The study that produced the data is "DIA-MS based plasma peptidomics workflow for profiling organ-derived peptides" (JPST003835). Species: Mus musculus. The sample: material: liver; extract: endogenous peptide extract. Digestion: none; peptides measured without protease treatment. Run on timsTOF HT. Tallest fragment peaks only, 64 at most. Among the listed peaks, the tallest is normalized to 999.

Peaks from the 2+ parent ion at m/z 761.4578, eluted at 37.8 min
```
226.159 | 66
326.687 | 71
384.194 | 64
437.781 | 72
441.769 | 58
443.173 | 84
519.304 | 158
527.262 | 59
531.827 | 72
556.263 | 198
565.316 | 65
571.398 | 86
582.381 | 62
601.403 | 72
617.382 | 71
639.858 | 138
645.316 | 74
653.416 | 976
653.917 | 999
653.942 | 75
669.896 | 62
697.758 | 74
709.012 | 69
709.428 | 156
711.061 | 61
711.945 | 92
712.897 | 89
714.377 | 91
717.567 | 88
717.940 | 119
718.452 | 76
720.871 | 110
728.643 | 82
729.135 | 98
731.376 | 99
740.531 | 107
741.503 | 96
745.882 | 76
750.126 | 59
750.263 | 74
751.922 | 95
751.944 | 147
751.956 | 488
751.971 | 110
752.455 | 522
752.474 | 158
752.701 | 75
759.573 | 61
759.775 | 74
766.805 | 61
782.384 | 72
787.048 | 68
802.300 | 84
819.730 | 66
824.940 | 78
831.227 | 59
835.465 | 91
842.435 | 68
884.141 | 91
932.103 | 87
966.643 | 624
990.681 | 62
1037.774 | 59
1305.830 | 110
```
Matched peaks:
571.40	y5
741.50	y7
966.64	y9
1305.83	y12
653.42	y12(2+)
717.94	y13(2+)
443.17	b4
556.26	b5
709.43	y13-NH3(2+)
752.46	precursor-H2O(2+)
653.92	y12(2+) isotope
ID: SEPEIPKGIRAVLL
Confidence: probable
Monoisotopic mass: 1520.8926 Da; Precursor error: +5.5 ppm; Backbone bonds with an ion: 6 of 13; Precursor neutral mass: 1520.901 Da; Stretches of unproven order: P3-E4, P6-K7, G8-I9, R10-L14